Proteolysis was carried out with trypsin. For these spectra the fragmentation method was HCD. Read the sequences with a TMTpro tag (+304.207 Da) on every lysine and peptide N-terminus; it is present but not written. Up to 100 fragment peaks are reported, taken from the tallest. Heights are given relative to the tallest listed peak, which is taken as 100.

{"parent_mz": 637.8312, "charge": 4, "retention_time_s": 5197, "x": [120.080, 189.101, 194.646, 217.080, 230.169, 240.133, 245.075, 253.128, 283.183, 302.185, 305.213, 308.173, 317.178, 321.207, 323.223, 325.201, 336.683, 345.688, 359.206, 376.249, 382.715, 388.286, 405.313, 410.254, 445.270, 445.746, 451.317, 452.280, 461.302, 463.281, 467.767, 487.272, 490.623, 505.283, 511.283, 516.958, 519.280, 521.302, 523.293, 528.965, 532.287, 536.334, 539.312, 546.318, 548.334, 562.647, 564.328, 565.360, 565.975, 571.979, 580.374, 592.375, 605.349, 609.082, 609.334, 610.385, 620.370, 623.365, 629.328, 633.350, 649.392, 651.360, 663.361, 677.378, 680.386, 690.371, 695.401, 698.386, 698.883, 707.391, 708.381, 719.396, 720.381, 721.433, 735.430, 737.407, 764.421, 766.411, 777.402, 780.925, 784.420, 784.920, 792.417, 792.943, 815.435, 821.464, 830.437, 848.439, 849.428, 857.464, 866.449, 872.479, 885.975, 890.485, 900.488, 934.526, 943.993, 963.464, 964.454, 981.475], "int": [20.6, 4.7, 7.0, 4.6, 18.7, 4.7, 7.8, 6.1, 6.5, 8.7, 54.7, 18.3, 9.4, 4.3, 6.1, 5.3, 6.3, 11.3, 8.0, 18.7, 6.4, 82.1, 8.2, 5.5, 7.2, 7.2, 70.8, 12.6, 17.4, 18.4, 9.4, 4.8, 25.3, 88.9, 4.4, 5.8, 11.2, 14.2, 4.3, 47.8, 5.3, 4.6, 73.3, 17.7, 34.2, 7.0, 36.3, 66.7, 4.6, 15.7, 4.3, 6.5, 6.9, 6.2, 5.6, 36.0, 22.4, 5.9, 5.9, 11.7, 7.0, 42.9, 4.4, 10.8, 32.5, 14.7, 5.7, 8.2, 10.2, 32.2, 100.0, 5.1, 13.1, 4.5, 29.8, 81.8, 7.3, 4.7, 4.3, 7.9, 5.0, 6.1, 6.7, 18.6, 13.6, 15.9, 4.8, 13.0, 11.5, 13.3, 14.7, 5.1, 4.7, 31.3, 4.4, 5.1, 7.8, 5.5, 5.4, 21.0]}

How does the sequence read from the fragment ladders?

Given a precursor m/z of 637.8312 and a charge of 4+, the neutral mass equals 2547.296 Da.

y series, read from the C-terminus, beginning at water plus a proton (19.018):
y1 451.317: +432.299 = K(+304.21)
y2 565.360: +114.043 = N
y3 680.386: +115.026 = D
y4 737.407: +57.021 = G
y5 866.449: +129.042 = E
y6 981.475: +115.026 = D
Between the last y ion and the whole peptide (MH+): 1566.83 = a gap, not read here

Here is the b series, read from the N-terminus and starting from a proton (1.007):
b1 376.249: +375.242 = A with the terminal +304.21
b2 463.281: +87.032 = S
b3 564.328: +101.047 = T
b4 651.360: +87.032 = S
b5 708.381: +57.021 = G
b6 821.464: +113.083 = L/I

Given the precursor mass, the b ion at 821.464 and the y ion at 981.475 break bonds that are 746.37 apart: a gap, not read here

Sequence with mass gaps: ASTSGL{746.37}DEGDNK. L stands for leucine or isoleucine, which have the same mass.

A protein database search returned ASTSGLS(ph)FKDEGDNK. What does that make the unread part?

- S(ph)FK(tmtpro): calculated 746.369, observed 746.37
Peptide mass: 2547.304 Da (calculated).

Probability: 0.99
Marked peaks: imm. F (120.080); internal DE-28 (217.080); internal DE (245.075); y2^2 (283.183); intact tag (305.213); b1 (376.249); b2-18 (445.270); y1 (451.317); b2 (463.281); a3 (536.334); b3-18 (546.318); y2-17 (548.334); b3 (564.328); y2 (565.360); internal FK (580.374); a4 (623.365); b4-18 (633.350); b4 (651.360); y3-17 (663.361); internal KDE (677.378); y3 (680.386); b5-18 (690.371); internal FKD (695.401); y7-18^2 (698.386); y7-17^2 (698.883); y7^2 (707.391); b5 (708.381); y4-18 (719.396); y4-17 (720.381); b9-98^2 (735.430); y4 (737.407); y8^2 (780.925); b9^2 (784.420); b9^2 iso1 (784.920); b10-98^2 (792.943); y9-98^2 (815.435); b6 (821.464); y5-18 (848.439); y5-17 (849.428); b11-98^2 (857.464); y5 (866.449); b12-98^2 (885.975); b7-98 (890.485); y11-98^2 (900.488); y6-18 (963.464); y6-17 (964.454); y6 (981.475)